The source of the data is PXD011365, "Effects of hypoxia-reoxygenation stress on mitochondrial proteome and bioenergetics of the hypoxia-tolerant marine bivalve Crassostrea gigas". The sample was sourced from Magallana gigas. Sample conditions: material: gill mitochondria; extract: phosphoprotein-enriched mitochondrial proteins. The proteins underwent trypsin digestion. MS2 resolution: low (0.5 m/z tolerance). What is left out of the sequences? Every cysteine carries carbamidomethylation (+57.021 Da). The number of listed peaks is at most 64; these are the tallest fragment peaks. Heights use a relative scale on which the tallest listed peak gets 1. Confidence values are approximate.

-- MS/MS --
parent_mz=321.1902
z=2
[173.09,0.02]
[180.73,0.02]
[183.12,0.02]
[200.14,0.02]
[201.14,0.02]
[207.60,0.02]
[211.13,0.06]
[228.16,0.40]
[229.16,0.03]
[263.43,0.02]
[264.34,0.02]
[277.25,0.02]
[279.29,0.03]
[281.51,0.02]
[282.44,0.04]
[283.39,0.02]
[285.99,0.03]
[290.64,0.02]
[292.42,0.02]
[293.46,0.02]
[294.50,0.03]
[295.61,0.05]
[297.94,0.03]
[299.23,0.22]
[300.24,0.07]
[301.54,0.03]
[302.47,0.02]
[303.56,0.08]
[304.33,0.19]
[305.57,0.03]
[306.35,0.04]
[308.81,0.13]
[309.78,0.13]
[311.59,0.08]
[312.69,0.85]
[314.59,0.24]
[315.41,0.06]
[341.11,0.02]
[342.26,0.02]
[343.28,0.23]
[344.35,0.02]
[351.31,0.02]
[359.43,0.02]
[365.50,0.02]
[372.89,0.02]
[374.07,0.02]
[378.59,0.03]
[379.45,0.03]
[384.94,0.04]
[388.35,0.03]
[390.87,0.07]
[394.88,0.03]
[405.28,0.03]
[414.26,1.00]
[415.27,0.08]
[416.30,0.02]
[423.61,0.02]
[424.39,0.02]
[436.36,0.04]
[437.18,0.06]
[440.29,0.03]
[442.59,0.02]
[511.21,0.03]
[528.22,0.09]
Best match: LGGAPAR, tentative, 55%; else other, tentative, 45%
Ion assignments: 414.26 = y4; 228.16 = b3; 343.28 = y3; 299.23 = b4; 528.22 = y6; 415.27 = y4 M+1; 200.14 = a3